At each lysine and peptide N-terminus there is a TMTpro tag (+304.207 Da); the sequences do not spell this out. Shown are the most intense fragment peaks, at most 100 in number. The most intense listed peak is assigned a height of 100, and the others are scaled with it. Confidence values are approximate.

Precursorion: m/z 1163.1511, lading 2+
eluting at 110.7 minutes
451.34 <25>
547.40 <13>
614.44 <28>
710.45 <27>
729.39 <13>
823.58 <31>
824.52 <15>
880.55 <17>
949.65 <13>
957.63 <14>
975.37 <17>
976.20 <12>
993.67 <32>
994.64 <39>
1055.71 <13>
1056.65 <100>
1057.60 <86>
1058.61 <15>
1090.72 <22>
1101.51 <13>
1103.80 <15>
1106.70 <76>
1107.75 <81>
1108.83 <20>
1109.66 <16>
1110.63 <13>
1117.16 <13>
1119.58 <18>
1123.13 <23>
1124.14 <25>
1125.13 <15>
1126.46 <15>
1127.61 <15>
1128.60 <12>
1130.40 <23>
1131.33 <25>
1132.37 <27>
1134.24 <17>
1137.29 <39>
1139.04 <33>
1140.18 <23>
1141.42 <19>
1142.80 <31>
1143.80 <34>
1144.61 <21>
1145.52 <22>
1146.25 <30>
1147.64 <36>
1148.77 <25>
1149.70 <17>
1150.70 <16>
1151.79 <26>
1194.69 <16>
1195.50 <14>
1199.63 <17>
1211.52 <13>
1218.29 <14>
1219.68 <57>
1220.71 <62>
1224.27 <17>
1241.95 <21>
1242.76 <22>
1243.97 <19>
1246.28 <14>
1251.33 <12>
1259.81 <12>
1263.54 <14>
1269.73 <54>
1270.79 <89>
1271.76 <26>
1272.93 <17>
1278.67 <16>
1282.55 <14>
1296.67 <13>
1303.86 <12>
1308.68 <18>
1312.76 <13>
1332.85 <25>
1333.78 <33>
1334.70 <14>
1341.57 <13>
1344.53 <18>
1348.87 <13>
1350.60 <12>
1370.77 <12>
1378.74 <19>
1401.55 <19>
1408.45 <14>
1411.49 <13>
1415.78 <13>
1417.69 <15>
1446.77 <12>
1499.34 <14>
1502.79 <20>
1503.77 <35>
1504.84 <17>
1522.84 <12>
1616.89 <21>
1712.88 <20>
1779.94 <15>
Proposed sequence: ELYLGLLYPTEDYK (90%)
Formula: C98[13C]14H171N17[15N]4O31 | Error: +3.2 ppm | Matched intensity: 23% | Backbone bonds with an ion: 10 of 13 | From protein: Trafficking protein particle complex subunit 2-like protein (TRAPPC2L, Q9UL33) | Protein positions: 55-68 | Organism: Homo sapiens
Marked peaks: 451.34: y1, 547.40: b2, 614.44: y2, 710.45: b3, 729.39: y3, 823.58: b4, 824.52: b4 13C, 880.55: b5, 993.67: b6, 1056.65: y6, 1106.70: b7, 1219.68: y7, 1269.73: b8, 1332.85: y8, 1348.87: b9-H2O, 1502.79: y10

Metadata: Derived from Homo sapiens. Recorded for this sample: strain: HEK293T; material: cultured cells; extract: AHA-labelled newly synthesized proteins, streptavidin enrichment. Protease used: trypsin. Instrument: Orbitrap Fusion Lumos (fragmentation by CID). MS2 resolution: low (0.5 m/z tolerance).